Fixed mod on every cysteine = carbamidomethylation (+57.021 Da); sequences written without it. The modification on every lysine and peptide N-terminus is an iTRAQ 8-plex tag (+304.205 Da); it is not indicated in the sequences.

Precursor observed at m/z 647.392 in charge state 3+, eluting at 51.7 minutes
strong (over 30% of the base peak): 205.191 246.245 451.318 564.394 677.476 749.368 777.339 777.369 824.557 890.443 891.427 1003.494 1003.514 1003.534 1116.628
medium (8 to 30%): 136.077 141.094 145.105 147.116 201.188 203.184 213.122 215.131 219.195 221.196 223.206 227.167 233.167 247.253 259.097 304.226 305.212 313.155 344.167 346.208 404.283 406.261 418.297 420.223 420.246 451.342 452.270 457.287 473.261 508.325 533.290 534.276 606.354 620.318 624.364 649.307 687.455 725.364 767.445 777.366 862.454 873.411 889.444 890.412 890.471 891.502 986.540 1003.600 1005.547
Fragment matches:
ion	m/z
y1 +K	451.318
y2 +L	564.394
y3 +I	677.476
y4 +F	824.557
b1 +D	420.246
b2 +N	534.276
b4 +NE	777.369
b5 +L	890.443
b6 +L	1003.534
b7 +L	1116.628
b5-NH3	873.411
a3	620.318
a4	749.368
a5	862.454
whole tag	305.212
Proposed peptide: DNNELLLFILK - near certain, 99%
Modifications: only the fixed ones
Molecular formula: C76[13C]14H150N20[15N]2O24
Intensity explained: 45%
Backbone bonds with an ion: 9 of 10
From protein: DNA replication licensing factor MCM2 (MCM2, A0ABI7WTH1)
Location: 852-862

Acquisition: The sample under study is from Felis catus. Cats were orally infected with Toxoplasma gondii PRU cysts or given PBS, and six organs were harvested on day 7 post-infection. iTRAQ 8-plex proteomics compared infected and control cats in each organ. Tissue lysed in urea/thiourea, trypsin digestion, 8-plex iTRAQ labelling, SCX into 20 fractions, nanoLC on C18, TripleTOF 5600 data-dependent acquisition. Experimental condition: time: 7 days post-infection. Digested with trypsin. Data acquired on TripleTOF 5600.